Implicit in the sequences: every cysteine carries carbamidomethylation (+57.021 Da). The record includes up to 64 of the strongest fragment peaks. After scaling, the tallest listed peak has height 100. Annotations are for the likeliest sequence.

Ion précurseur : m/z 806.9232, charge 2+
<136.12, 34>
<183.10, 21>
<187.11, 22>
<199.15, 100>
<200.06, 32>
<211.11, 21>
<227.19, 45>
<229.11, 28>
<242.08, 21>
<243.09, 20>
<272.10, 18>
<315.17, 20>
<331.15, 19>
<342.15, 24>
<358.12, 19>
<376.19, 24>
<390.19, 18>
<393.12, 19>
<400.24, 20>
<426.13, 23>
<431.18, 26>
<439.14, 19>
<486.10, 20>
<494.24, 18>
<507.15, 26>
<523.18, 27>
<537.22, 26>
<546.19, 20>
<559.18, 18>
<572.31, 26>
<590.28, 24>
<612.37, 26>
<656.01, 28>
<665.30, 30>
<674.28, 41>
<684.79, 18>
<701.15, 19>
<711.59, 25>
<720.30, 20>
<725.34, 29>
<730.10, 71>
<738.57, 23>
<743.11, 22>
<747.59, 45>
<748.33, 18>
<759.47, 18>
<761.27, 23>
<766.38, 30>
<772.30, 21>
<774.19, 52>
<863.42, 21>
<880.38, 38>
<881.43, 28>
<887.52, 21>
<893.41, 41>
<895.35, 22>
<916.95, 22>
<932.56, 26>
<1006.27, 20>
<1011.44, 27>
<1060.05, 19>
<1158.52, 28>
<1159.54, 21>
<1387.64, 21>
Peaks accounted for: 537.22 [y5], 665.30 [y6], 766.38 [y7], 880.38 [y8], 1011.44 [y9], 1158.52 [y10], 227.19 [b2], 748.33 [y7-H2O], 863.42 [y8-NH3], 199.15 [a2], 136.12 [Imm-Y], 881.43 [y8 isotope], 1159.54 [y10 isotope]
Sequence: ILLDFMNTQGYVAK
Match probability: 99%
Formula: C74H117N17O21S; Calculated mass: 1611.8331 Da; Precursor mass error: -0.8 ppm; Matched intensity: 26%; Precursor neutral mass: 1611.832 Da; Stretches of unproven order: L3-D4, G10-K14

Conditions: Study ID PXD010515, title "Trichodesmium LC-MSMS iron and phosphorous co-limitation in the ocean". The sample was taken from Trichodesmium erythraeum IMS101. The sample: strain: IMS101. Enzymatic digestion was performed using trypsin. The instrument was Orbitrap Fusion. Fragment masses are of low resolution, good to about 0.5 m/z.